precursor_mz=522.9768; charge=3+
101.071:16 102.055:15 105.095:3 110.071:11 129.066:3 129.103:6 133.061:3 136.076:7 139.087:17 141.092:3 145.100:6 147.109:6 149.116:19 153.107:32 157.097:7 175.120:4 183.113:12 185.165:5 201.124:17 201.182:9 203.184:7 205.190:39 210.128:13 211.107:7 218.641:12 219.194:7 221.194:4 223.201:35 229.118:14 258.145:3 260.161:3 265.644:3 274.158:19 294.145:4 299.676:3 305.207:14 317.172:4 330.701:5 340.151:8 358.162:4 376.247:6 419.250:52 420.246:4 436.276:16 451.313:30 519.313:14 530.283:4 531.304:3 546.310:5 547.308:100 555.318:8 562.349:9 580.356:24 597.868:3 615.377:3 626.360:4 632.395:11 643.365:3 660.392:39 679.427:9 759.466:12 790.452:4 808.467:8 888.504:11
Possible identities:
1) [iTRAQ8plex]-NQLVEVEK[iTRAQ8plex] (prob. 99%)
Calculated monoisotopic mass: 1565.9238 Da | Error: -9.7 ppm | Matched intensity: 50% | Cleavages seen: 7 of 7 | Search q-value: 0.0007
Assigned peaks:
101.071 16 immonium Q
102.055 15 immonium E
105.095 3 unassigned
110.071 11 unassigned
129.066 3 unassigned
129.103 6 unassigned
133.061 3 unassigned
136.076 7 unassigned
139.087 17 unassigned
141.092 3 unassigned
145.100 6 unassigned
147.109 6 unassigned
149.116 19 unassigned
153.107 32 unassigned
157.097 7 unassigned
175.120 4 unassigned
183.113 12 unassigned
185.165 5 unassigned
201.124 17 VE-CO internal
201.182 9 unassigned
203.184 7 unassigned
205.190 39 unassigned
210.128 13 unassigned
211.107 7 VE-H2O internal
218.641 12 unassigned
219.194 7 unassigned
221.194 4 unassigned
223.201 35 unassigned
229.118 14 VE internal
258.145 3 unassigned
260.161 3 unassigned
265.644 3 unassigned
274.158 19 unassigned
294.145 4 unassigned
299.676 3 unassigned
305.207 14 unassigned
317.172 4 unassigned
330.701 5 unassigned
340.151 8 unassigned
358.162 4 unassigned
376.247 6 unassigned
419.250 52 b1
420.246 4 unassigned
436.276 16 unassigned
451.313 30 y1
519.313 14 a2
530.283 4 b2-NH3
531.304 3 unassigned
546.310 5 unassigned
547.308 100 b2
555.318 8 unassigned
562.349 9 y2-H2O
580.356 24 y2
597.868 3 unassigned
615.377 3 unassigned
626.360 4 unassigned
632.395 11 a3
643.365 3 b3-NH3
660.392 39 b3
679.427 9 y3
759.466 12 b4
790.452 4 y4-H2O
808.467 8 y4
888.504 11 b5

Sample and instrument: Sample from Capra hircus. The sample: strain: Anhui white goat; material: ovary; itraq mix: prepubertal and pubertal ovaries. The digestion used trypsin. The measurements were made on Q Exactive HF.